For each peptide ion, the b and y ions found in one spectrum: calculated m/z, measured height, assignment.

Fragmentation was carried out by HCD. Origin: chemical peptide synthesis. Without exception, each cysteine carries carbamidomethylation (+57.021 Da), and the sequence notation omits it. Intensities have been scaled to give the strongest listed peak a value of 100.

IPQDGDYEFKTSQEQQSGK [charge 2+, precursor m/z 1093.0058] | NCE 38
147.11 21 y1
204.13 47 y2
211.14 31 b2
291.17 99 y3
339.20 7 b3
419.22 37 y4
454.23 27 b4
547.28 37 y5
626.28 21 b6
676.33 29 y6
789.34 7 b7
804.38 22 y7
866.39 17 y15^2
891.42 80 y8
918.38 8 b8
992.46 100 y9
1036.46 49 y18^2
1065.45 16 b9
1120.56 49 y10
1193.55 6 b10
1267.63 43 y11
1396.67 23 y12
1559.73 16 y13

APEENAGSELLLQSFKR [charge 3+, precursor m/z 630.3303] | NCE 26
169.10 50 b2
175.12 21 y1
298.14 21 b3
333.19 7 y5^2
389.73 29 y6^2
427.18 14 b4
446.27 14 y7^2
450.28 14 y3
502.82 14 y8^2
537.31 50 y4
541.23 14 b5
610.85 14 y10^2
612.26 7 b6
639.36 79 y11^2
665.37 79 y5
674.88 43 y12^2
731.90 57 y13^2
778.46 57 y6
796.43 71 y14^2
860.95 100 y15^2
885.36 21 b9
891.54 21 y7
909.47 14 y16^2
998.44 21 b10
1111.53 14 b11

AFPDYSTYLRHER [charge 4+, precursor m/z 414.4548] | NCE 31
175.12 22 y1
219.11 14 b2
291.83 2 y6^3
299.16 3 y4^2
304.16 3 y2
355.71 17 y5^2
437.24 31 y6^2
441.22 9 y3
479.57 21 y11^3
487.76 29 y7^2
531.28 39 y8^2
612.81 81 y9^2
670.32 100 y10^2
718.85 2 y11^2

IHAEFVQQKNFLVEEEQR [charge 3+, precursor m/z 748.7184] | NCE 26
175.12 3 y1
251.15 45 b2
303.18 7 y2
322.19 11 b3
432.22 4 y3
451.23 4 b4
541.29 1 b9^2
561.26 6 y4
598.30 15 b5
646.34 5 y10^2
671.85 14 b11^2
690.31 21 y5
697.37 9 b6
728.39 15 b12^2
774.39 4 y12^2
777.92 9 b13^2
789.37 29 y6
823.93 5 y13^2
825.43 7 b7
842.45 4 b14^2
897.46 12 y14^2
902.46 18 y7
953.48 11 b8
961.98 15 y15^2
971.49 1 b16^2
997.50 100 y16^2
1049.53 9 y8
1081.58 2 b9
1163.57 16 y9
1291.66 1 y10

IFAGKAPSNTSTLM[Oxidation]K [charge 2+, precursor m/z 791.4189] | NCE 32
147.11 15 y1
261.16 64 b2
294.15 25 y2
332.20 21 b3
389.22 12 b4
407.23 10 y3
497.75 6 y9^2
508.28 9 y4
517.31 21 b5
533.27 3 y10^2
588.35 67 b6
595.31 6 y5
597.31 7 y11^2
625.82 9 y12^2
661.34 13 y13^2
696.36 6 y6
734.88 11 y14^2
810.40 7 y7
897.43 10 y8
994.49 100 y9
1065.52 50 y10
1175.61 5 b12
1193.62 7 y11
1250.64 14 y12
1288.69 4 b13
1321.68 16 y13